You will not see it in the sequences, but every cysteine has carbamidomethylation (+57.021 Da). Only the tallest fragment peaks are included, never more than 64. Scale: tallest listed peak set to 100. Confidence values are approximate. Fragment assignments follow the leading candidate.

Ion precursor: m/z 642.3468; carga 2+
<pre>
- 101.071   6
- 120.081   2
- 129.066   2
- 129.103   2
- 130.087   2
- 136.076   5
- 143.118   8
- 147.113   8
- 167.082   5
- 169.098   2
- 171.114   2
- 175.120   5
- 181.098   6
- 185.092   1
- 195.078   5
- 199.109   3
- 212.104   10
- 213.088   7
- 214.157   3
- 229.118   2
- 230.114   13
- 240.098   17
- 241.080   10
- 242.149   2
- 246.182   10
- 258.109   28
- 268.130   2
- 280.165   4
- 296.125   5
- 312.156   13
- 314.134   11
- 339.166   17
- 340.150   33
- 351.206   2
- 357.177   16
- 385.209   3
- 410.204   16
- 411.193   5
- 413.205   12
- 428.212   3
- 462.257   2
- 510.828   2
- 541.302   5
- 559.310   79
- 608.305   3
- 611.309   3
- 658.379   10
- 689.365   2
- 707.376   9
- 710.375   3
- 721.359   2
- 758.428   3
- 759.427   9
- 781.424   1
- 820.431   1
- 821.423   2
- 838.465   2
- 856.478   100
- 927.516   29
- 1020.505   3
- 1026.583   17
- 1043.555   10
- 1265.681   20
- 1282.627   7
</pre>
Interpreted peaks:
101.071	a1
129.103	y1-H2O
130.087	y1-NH3
143.118	int(VA-CO)
147.113	y1
167.082	int(PS-H2O)
169.098	int(AP)
171.114	int(VA)
181.098	int(PT-H2O)
185.092	int(PS)
199.109	int(PT)
229.118	int(EV)
230.114	a2
240.098	b2-H2O
241.080	b2-NH3
246.182	y2
258.109	b2
296.125	int(PSE-H2O)
314.134	int(PSE)
339.166	b3-H2O
340.150	b3-NH3
357.177	b3
385.209	int(TVPS)
410.204	b4-H2O
411.193	b4-NH3
413.205	int(VPSE)
428.212	b4
462.257	y4
541.302	y5-H2O
559.310	y5
608.305	b6-H2O
611.309	int(PTVPSE)
658.379	y6
707.376	b7-H2O
759.427	y7
838.465	y8-H2O
856.478	y8
927.516	y9
1020.505	b10-H2O
1026.583	y10
Proposed sequence: QEVAPTVPSEVK
Estimated confidence: high
Chemical formula: C56H94N14O20
Theoretical neutral mass: 1282.6769 Da
Matched intensity: 82%
Bond coverage: 9 of 11
Precursor neutral mass: 1282.679 Da

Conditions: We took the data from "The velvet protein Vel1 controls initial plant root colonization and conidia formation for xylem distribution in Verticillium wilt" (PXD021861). Sample organism: Verticillium dahliae JR2. Mycelium grown 72 h in potato dextrose medium; lysate GFP-Trap pull-down, glycine elution, chloroform-methanol precipitation, RapiGest, trypsin digestion, StageTip cleanup; nanoLC on PepMap C18 50 cm column, Q Exactive HF, HCD, label-free quantification. Conditions of this sample: strain: JR2; material: mycelium; medium: potato dextrose medium; time: 72 h growth; extract: GFP-Trap affinity pull-down. Digestion was done with trypsin. The spectra were recorded on Q Exactive HF. Multiply charged fragments may be listed at their singly charged m/z, since the data were charge-deconvoluted.